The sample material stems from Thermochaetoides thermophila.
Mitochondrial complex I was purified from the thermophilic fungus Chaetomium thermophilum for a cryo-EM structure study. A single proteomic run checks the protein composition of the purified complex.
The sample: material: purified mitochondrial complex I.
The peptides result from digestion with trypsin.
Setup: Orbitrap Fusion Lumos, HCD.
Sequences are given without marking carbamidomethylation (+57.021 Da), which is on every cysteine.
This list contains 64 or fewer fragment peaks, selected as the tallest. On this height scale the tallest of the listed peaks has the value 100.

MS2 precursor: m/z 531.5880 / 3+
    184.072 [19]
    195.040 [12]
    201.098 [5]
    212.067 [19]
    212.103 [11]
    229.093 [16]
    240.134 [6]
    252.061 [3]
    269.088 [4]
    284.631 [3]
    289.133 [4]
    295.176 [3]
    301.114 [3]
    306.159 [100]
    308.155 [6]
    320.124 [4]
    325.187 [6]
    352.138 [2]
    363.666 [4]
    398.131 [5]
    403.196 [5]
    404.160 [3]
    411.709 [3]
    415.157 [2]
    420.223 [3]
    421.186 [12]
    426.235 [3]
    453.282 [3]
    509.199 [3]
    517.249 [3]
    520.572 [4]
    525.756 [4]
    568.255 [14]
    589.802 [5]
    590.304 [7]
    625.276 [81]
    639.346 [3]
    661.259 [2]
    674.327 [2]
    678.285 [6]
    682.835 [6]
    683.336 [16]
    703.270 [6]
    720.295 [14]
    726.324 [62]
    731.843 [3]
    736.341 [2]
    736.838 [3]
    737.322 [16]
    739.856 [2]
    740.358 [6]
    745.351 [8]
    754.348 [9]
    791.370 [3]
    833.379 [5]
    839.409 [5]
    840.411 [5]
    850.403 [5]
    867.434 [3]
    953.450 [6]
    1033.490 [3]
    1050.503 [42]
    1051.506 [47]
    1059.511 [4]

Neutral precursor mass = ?
Computed: 1591.742 Da. Method: (m/z − 1.00728) × 3.

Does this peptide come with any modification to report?
No, none to report.

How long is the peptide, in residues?
It has 14 residues.

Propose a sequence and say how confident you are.
1) NNGEKPNITGFDMR (confidence 99%)

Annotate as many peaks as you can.
201.098: a2+, 212.067: b2-NH3+, 212.103: internal PN, 229.093: b2+, 269.088: b3-NH3+, 284.631: y4++, 289.133: y2-NH3+, 301.114: internal NGE, 306.159: y2+, 320.124: internal GFD, 325.187: internal PNI, 363.666: y6++, 398.131: b4-NH3+, 404.160: y3-NH3+, 415.157: b4+, 421.186: y3+, 426.235: internal PNIT, 453.282: internal KPNI, 525.756: y9++, 568.255: y4+, 589.802: y10++, 590.304: y10++ 13C, 625.276: y5+, 674.327: y12-NH3++, 682.835: y12++, 726.324: y6+, 736.341: b7-H2O+, 737.322: b7-NH3+, 739.856: y13++, 754.348: b7+, 839.409: y7+, 840.411: y7+ 13C, 850.403: b8-NH3+, 867.434: b8+, 953.450: y8+, 1050.503: y9+, 1051.506: y9+ 13C